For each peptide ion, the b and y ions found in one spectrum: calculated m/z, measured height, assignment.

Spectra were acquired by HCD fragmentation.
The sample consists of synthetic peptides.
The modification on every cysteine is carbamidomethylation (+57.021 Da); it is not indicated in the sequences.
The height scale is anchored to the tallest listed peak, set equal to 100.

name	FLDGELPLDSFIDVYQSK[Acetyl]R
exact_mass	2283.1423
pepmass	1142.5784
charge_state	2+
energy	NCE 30
mass/charge, rel_int, annotation
175.119, 6, y1+
261.160, 14, b2+
345.224, 4, y2+
376.187, 12, b3+
432.257, 13, y3+
560.315, 15, y4+
562.251, 33, b5+
675.335, 16, b6+
723.378, 34, y5+
805.415, 19, y13++
822.447, 25, y6+
861.957, 6, y14++
937.474, 38, y7+
1050.558, 24, y8+
1197.626, 12, y9+
1284.658, 26, y10+
1399.685, 20, y11+
1609.822, 100, y13+
1722.906, 5, y14+

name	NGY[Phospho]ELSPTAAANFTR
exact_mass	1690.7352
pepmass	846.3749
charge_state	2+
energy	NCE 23
mass/charge, rel_int, annotation
175.119, 3, y1+
276.167, 3, y2+
415.101, 10, b3+
423.235, 5, y3+
537.278, 8, y4+
544.144, 21, b4+
608.315, 9, y5+
657.228, 23, b5+
679.352, 13, y6+
744.260, 24, b6+
750.389, 5, y7+
789.353, 2, y14++
851.437, 1, y8+
942.360, 1, b8+
948.490, 100, y9+
1013.398, 4, b9+
1035.522, 53, y10+
1084.435, 4, b10+
1148.606, 14, y11+
1155.472, 2, b11+
1277.648, 10, y12+

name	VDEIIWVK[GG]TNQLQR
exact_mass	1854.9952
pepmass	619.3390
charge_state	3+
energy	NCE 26
mass/charge, rel_int, annotation
175.119, 13, y1+
215.103, 43, b2+
303.178, 15, y2+
344.145, 54, b3+
416.262, 12, y3+
457.229, 32, b4+
501.278, 34, y7++
544.320, 12, y4+
550.812, 35, y8++
570.313, 16, b5+
643.852, 100, y9++
658.363, 22, y5+
700.394, 72, y10++
756.393, 12, b6+
756.936, 19, y11++
759.411, 50, y6+
821.457, 33, y12++
855.461, 4, b7+
878.971, 39, y13++
1001.549, 45, y7+
1100.617, 28, y8+
1286.696, 18, y9+
1399.781, 4, y10+

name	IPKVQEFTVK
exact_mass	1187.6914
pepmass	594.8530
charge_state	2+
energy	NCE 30
mass/charge, rel_int, annotation
147.113, 7, y1+
211.144, 4, b2+
246.181, 2, y2+
339.239, 3, b3+
347.229, 2, y3+
438.307, 3, b4+
489.785, 16, y8++
494.297, 3, y4+
538.311, 100, y9++
623.340, 3, y5+
695.409, 1, b6+
751.398, 9, y6+
850.467, 20, y7+
943.525, 2, b8+
978.562, 14, y8+
1042.593, 2, b9+
1075.615, 8, y9+

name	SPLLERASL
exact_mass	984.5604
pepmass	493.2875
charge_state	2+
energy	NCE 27
mass/charge, rel_int, annotation
132.102, 6, y1+
185.092, 41, b2+
219.134, 7, y2+
290.171, 1, y3+
298.176, 40, b3+
348.706, 3, b6++
384.224, 8, b7++
401.245, 10, y7++
411.260, 13, b4+
427.740, 15, b8++
446.272, 12, y4+
449.771, 96, y8++
540.303, 3, b5+
575.315, 74, y5+
688.399, 100, y6+
696.404, 3, b6+
767.441, 8, b7+
801.483, 72, y7+
854.473, 7, b8+
898.536, 4, y8+